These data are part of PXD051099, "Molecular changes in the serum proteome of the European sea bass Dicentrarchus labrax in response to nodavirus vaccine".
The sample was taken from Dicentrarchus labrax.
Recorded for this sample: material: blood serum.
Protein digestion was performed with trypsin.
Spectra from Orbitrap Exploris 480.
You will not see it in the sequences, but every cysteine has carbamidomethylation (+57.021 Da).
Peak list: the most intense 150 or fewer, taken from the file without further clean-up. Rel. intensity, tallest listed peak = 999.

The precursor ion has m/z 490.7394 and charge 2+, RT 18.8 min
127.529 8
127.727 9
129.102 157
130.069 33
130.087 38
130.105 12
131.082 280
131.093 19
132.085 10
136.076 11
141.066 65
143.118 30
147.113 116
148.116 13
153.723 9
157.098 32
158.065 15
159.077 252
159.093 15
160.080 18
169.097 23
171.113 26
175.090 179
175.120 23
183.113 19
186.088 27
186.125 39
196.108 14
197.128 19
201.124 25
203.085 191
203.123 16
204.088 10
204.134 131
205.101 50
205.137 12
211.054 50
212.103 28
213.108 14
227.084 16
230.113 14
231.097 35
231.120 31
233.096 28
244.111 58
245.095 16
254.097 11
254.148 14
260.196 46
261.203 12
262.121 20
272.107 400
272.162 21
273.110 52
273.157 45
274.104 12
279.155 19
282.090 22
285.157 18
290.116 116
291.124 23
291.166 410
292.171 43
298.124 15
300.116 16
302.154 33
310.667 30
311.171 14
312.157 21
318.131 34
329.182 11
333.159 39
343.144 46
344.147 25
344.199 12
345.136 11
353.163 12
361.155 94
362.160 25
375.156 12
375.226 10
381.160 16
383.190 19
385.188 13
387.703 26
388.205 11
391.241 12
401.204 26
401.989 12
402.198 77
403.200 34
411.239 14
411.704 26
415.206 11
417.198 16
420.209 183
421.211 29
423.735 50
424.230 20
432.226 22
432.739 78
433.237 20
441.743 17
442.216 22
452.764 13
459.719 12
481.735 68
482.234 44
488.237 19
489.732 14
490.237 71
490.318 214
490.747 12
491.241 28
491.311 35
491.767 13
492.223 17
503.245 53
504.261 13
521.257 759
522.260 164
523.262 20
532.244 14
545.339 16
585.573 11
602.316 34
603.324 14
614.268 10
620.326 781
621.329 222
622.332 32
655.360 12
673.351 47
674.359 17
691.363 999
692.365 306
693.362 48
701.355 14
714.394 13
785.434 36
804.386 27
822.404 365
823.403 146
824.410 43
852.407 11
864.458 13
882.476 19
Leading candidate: GTMAVTESGK
P(correct): 99%
Monoisotopic mass: 979.4644 Da
Error: -0.2 ppm
Matched intensity: 81%
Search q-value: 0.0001
Source protein: Plasminogen (plg, A0A8C4EPU0)
Residues: 285-294
Measured neutral mass: 979.464 Da
Order not fixed by the main ion series: G1-T2
Assigned peaks: 691.363 y7, 620.326 y6, 521.257 y5, 291.166 y3, 272.107 b3-H2O, 822.404 y8, 692.365 y7 isotope, 131.082 a2, 159.077 b2, 621.329 y6 isotope, 203.085 internal MA, 420.209 y4, 175.090 internal MA-CO, 522.260 y5 isotope, 129.102 y1-H2O, 823.403 y8 isotope, 204.134 y2, 147.113 y1, 290.116 b3, 361.155 b4, 402.198 y4-H2O, 481.735 p-H2O^2, 141.066 b2-H2O, 503.245 y5-H2O, 273.110 b3-H2O isotope, 205.101 internal TM-CO, 673.351 y7-H2O, 343.144 b4-H2O, 273.157 y3-H2O, 482.234 p-H2O^2 isotope, 292.171 y3 isotope, 824.410 y8 2nd isotope, 333.159 a4, 186.125 y2-H2O, 130.087 y1-NH3, 231.097 internal TE, 602.316 y6-H2O, 403.200 internal TMAV, 318.131 internal TES, 302.154 y6-NH3^2, 622.332 y6 2nd isotope, 143.118 internal AV-CO, 310.667 y6^2, 421.211 y4 isotope, 233.096 internal TM, 804.386 y8-H2O, 171.113 internal AV, 401.204 internal AVTE, 411.704 y8^2, 362.160 b4 isotope, 201.124 internal VT, 442.216 b5-H2O, 272.162 internal AVT, 262.121 a3, 523.262 y5 2nd isotope, 183.113 internal VT-H2O, 160.080 b2 isotope, 674.359 y7-H2O isotope, 417.198 internal VTES, 311.171 y6^2 isotope, 603.324 y6-H2O isotope, 254.148 internal AVT-H2O, 148.116 y1 isotope, 130.105 y1-H2O isotope, 274.104 internal ESG, 205.137 y2 isotope, 204.088 internal MA isotope, 132.085 a2 isotope